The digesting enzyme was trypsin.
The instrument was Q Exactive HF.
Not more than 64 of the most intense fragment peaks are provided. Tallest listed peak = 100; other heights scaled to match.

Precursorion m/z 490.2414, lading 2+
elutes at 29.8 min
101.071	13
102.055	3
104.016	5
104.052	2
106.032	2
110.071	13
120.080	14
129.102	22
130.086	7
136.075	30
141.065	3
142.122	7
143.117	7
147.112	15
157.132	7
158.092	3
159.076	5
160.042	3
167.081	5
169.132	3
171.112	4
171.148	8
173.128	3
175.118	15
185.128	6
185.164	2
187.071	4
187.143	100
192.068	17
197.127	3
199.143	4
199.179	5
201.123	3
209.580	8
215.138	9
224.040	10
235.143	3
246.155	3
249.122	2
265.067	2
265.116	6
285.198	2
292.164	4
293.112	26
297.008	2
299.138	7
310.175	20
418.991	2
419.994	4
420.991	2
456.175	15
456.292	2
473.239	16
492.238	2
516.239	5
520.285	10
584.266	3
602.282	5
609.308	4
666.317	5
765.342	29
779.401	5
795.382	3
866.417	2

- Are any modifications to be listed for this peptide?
  No, nothing to report.

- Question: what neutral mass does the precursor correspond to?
  Using (m/z − 1.00728) × 2, the mass is 978.468 Da.

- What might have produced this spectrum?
  TIYEYYK
Est. probability: 0.99

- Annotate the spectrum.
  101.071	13 unassigned
102.055	3 imm. E
104.016	5 unassigned
104.052	2 unassigned
106.032	2 unassigned
110.071	13 unassigned
120.080	14 unassigned
129.102	22 y1-18
130.086	7 y1-17
136.075	30 imm. Y
141.065	3 unassigned
142.122	7 unassigned
143.117	7 unassigned
147.112	15 y1
157.132	7 unassigned
158.092	3 unassigned
159.076	5 unassigned
160.042	3 unassigned
167.081	5 unassigned
169.132	3 unassigned
171.112	4 unassigned
171.148	8 unassigned
173.128	3 unassigned
175.118	15 unassigned
185.128	6 unassigned
185.164	2 unassigned
187.071	4 unassigned
187.143	100 a2
192.068	17 unassigned
197.127	3 b2-18
199.143	4 unassigned
199.179	5 unassigned
201.123	3 unassigned
209.580	8 unassigned
215.138	9 b2
224.040	10 unassigned
235.143	3 unassigned
246.155	3 unassigned
249.122	2 unassigned
265.067	2 unassigned
265.116	6 internal YE-28
285.198	2 unassigned
292.164	4 y2-18
293.112	26 internal YE
297.008	2 unassigned
299.138	7 unassigned
310.175	20 y2
418.991	2 unassigned
419.994	4 unassigned
420.991	2 unassigned
456.175	15 internal YEY
456.292	2 unassigned
473.239	16 y3
492.238	2 unassigned
516.239	5 unassigned
520.285	10 unassigned
584.266	3 y4-18
602.282	5 y4
609.308	4 unassigned
666.317	5 unassigned
765.342	29 y5
779.401	5 unassigned
795.382	3 unassigned
866.417	2 unassigned

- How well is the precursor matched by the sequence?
  The theoretical m/z is 490.2422, which gives an error of -1.6 ppm.

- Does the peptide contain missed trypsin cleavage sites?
  Zero missed sites.

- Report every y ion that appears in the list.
  y1, y2, y3, y4 and y5.